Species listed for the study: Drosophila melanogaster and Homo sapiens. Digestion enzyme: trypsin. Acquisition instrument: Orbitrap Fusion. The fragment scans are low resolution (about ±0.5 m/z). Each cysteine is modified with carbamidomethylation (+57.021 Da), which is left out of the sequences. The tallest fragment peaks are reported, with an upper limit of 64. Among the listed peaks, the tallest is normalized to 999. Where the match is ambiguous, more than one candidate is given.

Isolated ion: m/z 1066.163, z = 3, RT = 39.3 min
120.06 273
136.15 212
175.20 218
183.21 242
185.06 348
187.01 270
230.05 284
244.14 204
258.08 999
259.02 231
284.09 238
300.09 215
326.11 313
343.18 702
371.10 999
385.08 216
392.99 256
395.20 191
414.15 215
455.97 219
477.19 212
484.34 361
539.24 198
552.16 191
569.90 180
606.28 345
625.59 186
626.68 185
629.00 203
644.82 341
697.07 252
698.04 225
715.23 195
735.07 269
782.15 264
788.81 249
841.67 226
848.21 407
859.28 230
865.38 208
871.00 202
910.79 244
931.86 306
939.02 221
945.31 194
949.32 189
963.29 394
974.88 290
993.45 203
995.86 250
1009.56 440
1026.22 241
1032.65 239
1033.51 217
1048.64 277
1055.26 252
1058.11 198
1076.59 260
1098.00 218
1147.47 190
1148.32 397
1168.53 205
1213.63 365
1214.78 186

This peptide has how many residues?
Number of residues: 29.

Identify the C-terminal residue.
That is arginine (R).

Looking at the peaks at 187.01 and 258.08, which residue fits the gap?
It works out to 71.07, which fits alanine (A) (residue mass 71.04).

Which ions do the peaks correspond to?
y1 175.20; y4 477.19; y5 606.28; y6 735.07; y7 848.21; y8 963.29; y9 1076.59; y10 1147.47; y15^2 859.28; y20^2 1148.32; y21^2 1213.63; b2 187.01; b3 258.08; b4 371.10; b5 484.34; y8-H2O 945.31; a3 230.05; F immonium 120.06; Y immonium 136.15

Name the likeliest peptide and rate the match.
{"ADALLGTEMYDDAIHSFQAALDLEESNTR": "almost certain"}

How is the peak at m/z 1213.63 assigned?
m/z 1213.63 is identified as y21^2, representing the last 21 residues (MYDDAIHSFQAALDLEESNTR), charge 2+.